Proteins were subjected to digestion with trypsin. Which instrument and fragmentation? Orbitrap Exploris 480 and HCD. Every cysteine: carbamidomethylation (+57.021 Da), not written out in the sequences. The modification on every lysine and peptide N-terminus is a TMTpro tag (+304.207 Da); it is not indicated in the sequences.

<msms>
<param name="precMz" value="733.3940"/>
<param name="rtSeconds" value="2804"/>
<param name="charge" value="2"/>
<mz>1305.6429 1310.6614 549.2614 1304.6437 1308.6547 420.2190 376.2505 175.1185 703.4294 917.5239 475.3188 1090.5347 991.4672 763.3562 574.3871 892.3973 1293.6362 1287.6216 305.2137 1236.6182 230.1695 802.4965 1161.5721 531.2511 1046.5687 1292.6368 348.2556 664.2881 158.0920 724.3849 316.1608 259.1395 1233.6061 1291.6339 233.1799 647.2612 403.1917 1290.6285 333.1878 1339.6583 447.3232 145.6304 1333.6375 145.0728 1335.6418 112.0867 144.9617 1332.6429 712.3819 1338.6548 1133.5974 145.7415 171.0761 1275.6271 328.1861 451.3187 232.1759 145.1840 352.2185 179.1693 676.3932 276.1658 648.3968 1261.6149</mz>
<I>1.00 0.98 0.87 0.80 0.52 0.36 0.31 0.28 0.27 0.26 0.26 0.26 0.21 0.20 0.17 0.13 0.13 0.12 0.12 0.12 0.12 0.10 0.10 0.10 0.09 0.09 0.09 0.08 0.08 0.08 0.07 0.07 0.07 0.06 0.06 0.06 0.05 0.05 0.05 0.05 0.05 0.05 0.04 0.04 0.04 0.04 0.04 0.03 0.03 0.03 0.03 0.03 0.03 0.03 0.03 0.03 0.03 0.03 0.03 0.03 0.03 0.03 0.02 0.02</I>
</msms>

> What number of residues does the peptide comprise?
It contains 11 residues.

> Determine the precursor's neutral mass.
That works out to 1464.773 Da: (m/z − 1.00728) × 2.

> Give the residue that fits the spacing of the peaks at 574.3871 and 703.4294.
The difference is 129.0423, which corresponds to glutamate (E), residue mass 129.0426.

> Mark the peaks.
175.1185 is y1 +R; 276.1658 is y2 +T; 333.1878 is y3 +G; 420.2190 is y4 +S; 549.2614 is y5 +E; 664.2881 is y6 +D; 763.3562 is y7 +V; 892.3973 is y8 +E; 991.4672 is y9 +V; 1090.5347 is y10 +V; 376.2505 is b1 +A; 475.3188 is b2 +V; 574.3871 is b3 +V; 703.4294 is b4 +E; 802.4965 is b5 +V; 917.5239 is b6 +D; 1046.5687 is b7 +E; 1133.5974 is b8 +S; 158.0920 is y1-NH3; 259.1395 is y2-NH3; 316.1608 is y3-NH3; 403.1917 is y4-NH3; 531.2511 is y5-H2O; 647.2612 is y6-NH3; 348.2556 is a1; 447.3232 is a2; 724.3849 is prec-H2O++; 328.1861 is int VVE; 112.0867 is imm(R-NH3); 305.2137 is tag ion

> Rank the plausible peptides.
AVVEVDESGTR
Confidence: high, 99%

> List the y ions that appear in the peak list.
y1, y2, y3, y4, y5, y6, y7, y8, y9 and y10.